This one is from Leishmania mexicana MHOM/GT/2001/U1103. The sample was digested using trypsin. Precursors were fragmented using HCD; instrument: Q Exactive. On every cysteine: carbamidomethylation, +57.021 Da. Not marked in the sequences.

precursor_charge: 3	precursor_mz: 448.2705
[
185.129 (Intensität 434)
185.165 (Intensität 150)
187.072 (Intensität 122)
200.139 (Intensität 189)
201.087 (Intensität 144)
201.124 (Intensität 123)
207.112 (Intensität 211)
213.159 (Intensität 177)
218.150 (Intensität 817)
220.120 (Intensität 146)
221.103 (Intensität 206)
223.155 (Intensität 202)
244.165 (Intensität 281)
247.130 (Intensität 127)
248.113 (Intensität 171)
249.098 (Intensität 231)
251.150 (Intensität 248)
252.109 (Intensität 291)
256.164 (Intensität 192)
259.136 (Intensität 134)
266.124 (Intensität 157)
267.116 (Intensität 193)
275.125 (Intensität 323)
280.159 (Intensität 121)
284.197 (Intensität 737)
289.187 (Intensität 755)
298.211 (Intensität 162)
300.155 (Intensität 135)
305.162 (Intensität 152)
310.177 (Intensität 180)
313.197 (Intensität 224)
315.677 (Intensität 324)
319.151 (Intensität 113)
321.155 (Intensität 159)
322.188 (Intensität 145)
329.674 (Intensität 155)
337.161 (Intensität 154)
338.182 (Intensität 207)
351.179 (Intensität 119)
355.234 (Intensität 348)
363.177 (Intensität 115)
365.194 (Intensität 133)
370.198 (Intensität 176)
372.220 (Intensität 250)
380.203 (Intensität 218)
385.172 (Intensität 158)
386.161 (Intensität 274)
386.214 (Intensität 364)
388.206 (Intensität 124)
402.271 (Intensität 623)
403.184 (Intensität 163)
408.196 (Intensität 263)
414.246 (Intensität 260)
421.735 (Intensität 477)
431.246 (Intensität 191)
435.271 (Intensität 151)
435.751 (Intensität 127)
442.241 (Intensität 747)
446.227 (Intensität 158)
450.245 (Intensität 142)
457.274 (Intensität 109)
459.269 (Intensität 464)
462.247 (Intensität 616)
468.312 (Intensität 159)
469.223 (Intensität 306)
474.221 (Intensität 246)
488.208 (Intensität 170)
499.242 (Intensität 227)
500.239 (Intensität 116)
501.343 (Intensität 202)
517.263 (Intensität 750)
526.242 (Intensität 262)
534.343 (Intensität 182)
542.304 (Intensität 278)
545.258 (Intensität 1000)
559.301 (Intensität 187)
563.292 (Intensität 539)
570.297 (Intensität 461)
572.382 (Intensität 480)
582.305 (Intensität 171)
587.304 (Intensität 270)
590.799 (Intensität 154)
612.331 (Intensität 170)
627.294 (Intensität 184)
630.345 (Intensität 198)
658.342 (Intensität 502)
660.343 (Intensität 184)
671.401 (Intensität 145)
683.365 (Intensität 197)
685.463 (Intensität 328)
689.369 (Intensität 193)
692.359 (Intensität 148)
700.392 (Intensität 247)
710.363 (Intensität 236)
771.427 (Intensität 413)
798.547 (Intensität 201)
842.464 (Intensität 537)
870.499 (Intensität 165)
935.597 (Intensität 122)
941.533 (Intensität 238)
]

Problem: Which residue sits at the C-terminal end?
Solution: That is lysine (K).

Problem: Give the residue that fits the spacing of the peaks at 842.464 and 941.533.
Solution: Observed 99.069, residue mass 99.068, matched to valine (V).

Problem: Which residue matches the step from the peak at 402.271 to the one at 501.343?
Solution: Subtraction gives 99.072, which matches the residue mass of valine (V) (99.068).

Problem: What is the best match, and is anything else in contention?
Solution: AAQHHLLAVLAAK
Conf.: secure, 99%

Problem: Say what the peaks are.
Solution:
ion	m/z
y2-H2O	200.14
y2-NH3	201.12
y2	218.15
LAA internal	256.16
LAV internal	284.20
y3	289.19
LLA internal	298.21
b6 2+	329.67
AQH internal	337.16
AVLA internal	355.23
a4	380.20
b7 2+	386.21
HHL internal	388.21
y4	402.27
QHH internal	403.18
b4	408.20
b8 2+	421.74
HLLA internal	435.27
y9 2+	468.31
AQHH internal	474.22
y5	501.34
a5	517.26
b5	545.26
y6	572.38
a6	630.35
b6	658.34
y7	685.46
b7	771.43
y8	798.55
b8	842.46
y9	935.60
b9	941.53
Probable second peptide in the scan: RVGEQFTGM(ox)FR (3+), giving b3 313.20, y2 322.19, b4 442.24, y3 469.22, y4 526.24, b5 570.30, y5 627.29